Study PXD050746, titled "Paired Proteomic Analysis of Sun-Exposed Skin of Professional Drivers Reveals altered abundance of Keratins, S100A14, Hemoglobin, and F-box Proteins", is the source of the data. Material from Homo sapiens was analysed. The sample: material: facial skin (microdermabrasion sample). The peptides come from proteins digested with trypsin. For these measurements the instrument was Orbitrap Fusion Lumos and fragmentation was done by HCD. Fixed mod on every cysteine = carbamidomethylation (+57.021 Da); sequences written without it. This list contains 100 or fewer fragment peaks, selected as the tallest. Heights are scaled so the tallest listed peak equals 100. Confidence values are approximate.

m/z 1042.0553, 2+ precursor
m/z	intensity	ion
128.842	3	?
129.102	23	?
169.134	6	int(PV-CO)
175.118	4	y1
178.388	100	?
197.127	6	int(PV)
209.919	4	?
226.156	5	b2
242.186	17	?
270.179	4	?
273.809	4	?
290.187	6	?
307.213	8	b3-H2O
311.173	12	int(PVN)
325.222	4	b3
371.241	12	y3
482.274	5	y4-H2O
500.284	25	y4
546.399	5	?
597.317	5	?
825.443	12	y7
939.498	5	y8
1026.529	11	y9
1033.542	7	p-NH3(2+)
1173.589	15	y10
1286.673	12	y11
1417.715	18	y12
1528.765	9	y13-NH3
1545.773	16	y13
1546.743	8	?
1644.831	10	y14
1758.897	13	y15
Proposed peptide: KPVNVQMLFSNPLDEPVR
Est. probability: 99%
Modified residues: none
Chemical formula: C93H151N25O27S
Precursor mass error: +1.4 ppm
Explained intensity: 55%
Cleavages seen: 13 of 17
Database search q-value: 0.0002
Protein's organism: Homo sapiens
Measured neutral mass: 2082.096 Da
Residues whose order the peaks leave open: K1-P2, P12-D14, P16-V17